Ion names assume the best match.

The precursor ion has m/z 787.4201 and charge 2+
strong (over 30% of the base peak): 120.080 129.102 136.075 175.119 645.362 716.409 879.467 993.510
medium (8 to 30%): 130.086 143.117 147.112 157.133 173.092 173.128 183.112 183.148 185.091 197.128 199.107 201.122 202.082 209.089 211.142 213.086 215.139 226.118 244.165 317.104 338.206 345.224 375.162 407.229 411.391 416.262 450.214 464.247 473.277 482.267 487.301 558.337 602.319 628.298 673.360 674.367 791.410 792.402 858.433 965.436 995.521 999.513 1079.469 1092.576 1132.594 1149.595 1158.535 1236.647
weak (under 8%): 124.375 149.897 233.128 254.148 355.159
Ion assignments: 175.119: y1 +R, 345.224: y3 +GI, 416.262: y4 +A, 487.301: y5 +A, 558.337: y6 +A, 645.362: y7 +S, 716.409: y8 +A, 879.467: y9 +Y, 993.510: y10 +N, 1092.576: y11 +V, 1149.595: y12 +G, 1236.647: y13 +S, 338.206: b3 +[Gln->pyro-Glu]-QIL, 482.267: b5 +SG, 858.433: b8 +VNY, 1132.594: y12-NH3, 407.229: b4-H2O, 464.247: b5-H2O, 197.128: a2, 173.128: int. LS-CO, 183.112: int. LS-H2O, 201.122: int. LS, 136.075: imm(Y)
Suggested sequence: [Gln->pyro-Glu]-QILSGVNYASAAAGIR
How sure: 0.99
Other candidates: none
PTMs: cyclisation to pyroglutamate on the N-terminus | Molecular formula: C69H112N20O22 | Precursor error: -0.2 ppm | Backbone bonds with an ion: 12 of 15 | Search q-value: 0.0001 | Order not fixed by the main ion series: Q1-L3, G14-I15

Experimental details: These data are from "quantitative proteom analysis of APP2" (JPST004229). This sample is of Arabidopsis thaliana origin. The study examines how Rubisco large subunit (RbcL) in Arabidopsis is processed at its N-terminus by chloroplast aminopeptidases (MetAP1C, AMPP2) and the acetyltransferase GNAT7. It asks how disrupting this pathway affects Rubisco assembly, stimulation and stability. This dataset is a quantitative proteome analysis related to AMPP2. The peptides come from proteins digested with trypsin. Spectra from Orbitrap Exploris 480, fragmentation method HCD.